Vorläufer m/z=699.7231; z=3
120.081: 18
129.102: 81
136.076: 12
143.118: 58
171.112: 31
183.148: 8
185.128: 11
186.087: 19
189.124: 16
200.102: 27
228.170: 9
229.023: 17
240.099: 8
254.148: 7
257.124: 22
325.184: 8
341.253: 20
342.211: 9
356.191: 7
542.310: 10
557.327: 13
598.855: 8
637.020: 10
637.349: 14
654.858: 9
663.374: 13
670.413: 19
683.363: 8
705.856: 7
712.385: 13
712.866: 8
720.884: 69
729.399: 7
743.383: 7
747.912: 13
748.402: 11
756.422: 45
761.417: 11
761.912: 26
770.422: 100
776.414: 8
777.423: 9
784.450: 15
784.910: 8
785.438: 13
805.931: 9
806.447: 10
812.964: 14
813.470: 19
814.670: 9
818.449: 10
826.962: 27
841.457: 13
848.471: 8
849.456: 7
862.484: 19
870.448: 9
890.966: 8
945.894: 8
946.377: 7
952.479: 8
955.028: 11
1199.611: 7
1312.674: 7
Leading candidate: KVISELNGKNIEDVIAQGIG
Confidence in the match: 0.99
Could also be: none
PTMs: none | Calculated monoisotopic mass: 2096.1477 Da | Precursor mass error: -0.1 ppm | Matched intensity: 50% | From protein: Large ribosomal subunit protein P2 (RPLP2, P05387) | Residues: 41-60 | Observed mass: 2096.147 Da | Order taken from the database: K1-V2, S4-E5, G8-N10, Q17-G18, I19-G20
Peaks accounted for:
y2 +IG 189.124
b2 +KV 228.170
b3 +I 341.253
b5 +SE 557.327
b6 +L 670.413
b7 +N 784.450
b10 2+ +GKN 542.310
b11 2+ +I 598.855
b12 2+ +E 663.374
b13 2+ +D 720.884
b14 2+ +V 770.422
b15 2+ +I 826.962
b16 2+ +A 862.484
b18 2+ +QG 955.028
y2-H2O 171.112
y4-H2O 356.191
y14-NH3 2+ 705.856
y17-NH3 2+ 870.448
b12-NH3 2+ 654.858
b14-H2O 2+ 761.417
b14-NH3 2+ 761.912
b15-NH3 2+ 818.449
int(IA) 185.128
int(QG) 186.087
int(AQ) 200.102
int(AQG) 257.124

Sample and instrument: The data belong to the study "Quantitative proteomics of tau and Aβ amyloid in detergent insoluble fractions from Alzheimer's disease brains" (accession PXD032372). Species: Homo sapiens. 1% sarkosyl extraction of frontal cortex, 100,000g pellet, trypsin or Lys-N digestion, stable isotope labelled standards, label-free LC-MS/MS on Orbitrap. The sample: material: frontal cortex; clinical group: Alzheimer's disease. The sample was digested using Lys-N. Mass spectrometer: Orbitrap Eclipse. Fragmentation method: HCD.